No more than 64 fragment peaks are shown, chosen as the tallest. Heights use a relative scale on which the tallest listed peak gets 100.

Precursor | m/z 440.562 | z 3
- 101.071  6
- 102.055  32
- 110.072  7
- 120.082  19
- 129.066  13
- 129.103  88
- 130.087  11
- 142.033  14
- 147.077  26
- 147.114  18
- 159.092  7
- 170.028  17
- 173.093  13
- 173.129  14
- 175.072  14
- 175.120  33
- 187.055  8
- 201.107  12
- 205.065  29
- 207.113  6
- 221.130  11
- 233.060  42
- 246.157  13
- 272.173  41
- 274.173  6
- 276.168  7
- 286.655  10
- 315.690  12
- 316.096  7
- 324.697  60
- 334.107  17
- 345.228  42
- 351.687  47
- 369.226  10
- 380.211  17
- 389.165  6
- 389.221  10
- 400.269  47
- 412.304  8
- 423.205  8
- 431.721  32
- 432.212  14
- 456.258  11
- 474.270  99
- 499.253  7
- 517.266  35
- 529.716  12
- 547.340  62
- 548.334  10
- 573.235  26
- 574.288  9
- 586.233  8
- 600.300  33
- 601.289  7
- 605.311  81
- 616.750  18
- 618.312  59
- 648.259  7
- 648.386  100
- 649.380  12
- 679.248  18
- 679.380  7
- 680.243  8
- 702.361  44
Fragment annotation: y_4+ (474.270) | y_5+ (605.311) | b_6+ (618.312) | y_6++ (351.687) | y_6+ (702.361) | y_3+ (345.228) | b_5+ (517.266) | b_6-H2O+ (600.300) | y_1+ (175.120) | immonium E (102.055) | y_2+ (246.157) | y_4-H2O+ (456.258) | b_6-NH3+ (601.289) | b_5-H2O+ (499.253)
Peptide: KTATDTPMEVAR
Est. probability: 99%
Runners-up: none found
PTMs: none; Calculated mass: 1318.6551 Da; Share of listed intensity explained: 36%; Measured neutral mass: 1318.664 Da; Cleavage: one end was not made by the enzyme

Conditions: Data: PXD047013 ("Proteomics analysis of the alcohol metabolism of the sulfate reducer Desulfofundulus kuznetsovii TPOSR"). This one is from Desulfofundulus sp. TPOSR. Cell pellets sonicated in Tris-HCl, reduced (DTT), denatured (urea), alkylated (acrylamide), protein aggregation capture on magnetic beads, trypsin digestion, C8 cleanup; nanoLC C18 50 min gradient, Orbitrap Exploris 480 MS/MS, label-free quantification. Conditions of this sample: strain: TPOSR (DSM 110707); genome: GCF_011393055.1; material: cells; treatment: methanol (20 mM) as electron donor; time: mid-exponential phase. Proteins were cut into peptides with trypsin. Tandem mass spectra were obtained on Orbitrap Exploris 480 by means of HCD fragmentation.